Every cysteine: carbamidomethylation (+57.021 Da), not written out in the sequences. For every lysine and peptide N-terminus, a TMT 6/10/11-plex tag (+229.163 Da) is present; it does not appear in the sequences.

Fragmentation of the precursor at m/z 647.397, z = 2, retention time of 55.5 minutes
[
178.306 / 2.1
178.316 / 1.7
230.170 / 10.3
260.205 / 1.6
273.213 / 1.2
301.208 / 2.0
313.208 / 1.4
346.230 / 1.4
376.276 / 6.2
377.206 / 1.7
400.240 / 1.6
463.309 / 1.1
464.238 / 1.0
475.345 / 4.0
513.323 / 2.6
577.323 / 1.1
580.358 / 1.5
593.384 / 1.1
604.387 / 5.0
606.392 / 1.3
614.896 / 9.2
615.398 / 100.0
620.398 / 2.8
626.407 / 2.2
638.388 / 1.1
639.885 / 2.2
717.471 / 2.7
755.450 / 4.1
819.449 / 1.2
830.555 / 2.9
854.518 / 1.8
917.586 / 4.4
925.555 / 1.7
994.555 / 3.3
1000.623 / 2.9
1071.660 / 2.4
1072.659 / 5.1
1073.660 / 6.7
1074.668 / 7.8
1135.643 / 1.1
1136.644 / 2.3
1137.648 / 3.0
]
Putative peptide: M(+15.99)SLIEVK (prob. 0.45) / M(+15.99)SLLEVK (prob. 0.45)
Leucine and isoleucine cannot be told apart here.
Ions assigned under the best match: tag ion (230.170), y1 (376.276), b1 (377.206), b2-CH4SO (400.240), b2 (464.238), y2 (475.345), b3-CH4SO (513.323), b3 (577.323), y3 (604.387), p-CH4SO(2+) (615.398), b4-CH4SO (626.407), p-H2O(2+) (638.388), y4 (717.471), b5-CH4SO (755.450), b5 (819.449), y5 (830.555), b6-CH4SO (854.518), y6 (917.586)

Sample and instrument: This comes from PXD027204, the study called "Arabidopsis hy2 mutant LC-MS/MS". Sample source (organism): Arabidopsis thaliana. Experimental condition: strain: Col-4; material: seedlings; genotype: wild type; medium: half-strength Murashige and Skoog, 1% sucrose, agar; fraction: 5. Digestion: trypsin. Instrument = Orbitrap Fusion Lumos; fragmentation = HCD.